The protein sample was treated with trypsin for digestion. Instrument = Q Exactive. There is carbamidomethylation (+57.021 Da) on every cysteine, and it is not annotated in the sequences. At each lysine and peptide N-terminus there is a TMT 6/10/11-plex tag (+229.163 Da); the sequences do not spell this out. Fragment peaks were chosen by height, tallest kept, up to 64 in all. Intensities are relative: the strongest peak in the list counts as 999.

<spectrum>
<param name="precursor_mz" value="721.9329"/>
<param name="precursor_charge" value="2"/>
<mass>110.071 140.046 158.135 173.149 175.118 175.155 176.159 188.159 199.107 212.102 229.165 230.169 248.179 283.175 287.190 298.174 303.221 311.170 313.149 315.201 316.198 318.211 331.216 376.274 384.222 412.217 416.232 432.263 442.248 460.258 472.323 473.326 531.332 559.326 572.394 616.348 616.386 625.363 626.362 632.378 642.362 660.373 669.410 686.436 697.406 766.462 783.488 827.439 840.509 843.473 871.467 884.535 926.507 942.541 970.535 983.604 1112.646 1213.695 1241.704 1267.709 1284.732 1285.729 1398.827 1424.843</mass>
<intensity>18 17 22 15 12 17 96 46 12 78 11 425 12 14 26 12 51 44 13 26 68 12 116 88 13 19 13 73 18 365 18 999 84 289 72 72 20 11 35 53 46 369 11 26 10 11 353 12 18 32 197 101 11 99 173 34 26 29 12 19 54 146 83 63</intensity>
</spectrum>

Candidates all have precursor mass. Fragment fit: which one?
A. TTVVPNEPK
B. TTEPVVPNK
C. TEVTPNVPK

Best fit: C

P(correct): 99%
Assignments: 199.107 internal-TP; 212.102 internal-PN; 230.169 whole tag; 298.174 internal-VTP; 303.221 a1; 311.170 internal-PNV; 313.149 internal-TPN; 331.216 b1; 376.274 y1; 412.217 internal-VTPN; 432.263 a2; 442.248 b2-H2O; 460.258 b2; 473.326 y2; 531.332 a3; 559.326 b3; 572.394 y3; 632.378 a4; 642.362 b4-H2O; 660.373 b4; 669.410 y4-NH3; 686.436 y4; 766.462 y5-NH3; 783.488 y5; 843.473 a6; 871.467 b6; 884.535 y6; 942.541 a7; 970.535 b7; 983.604 y7; 1112.646 y8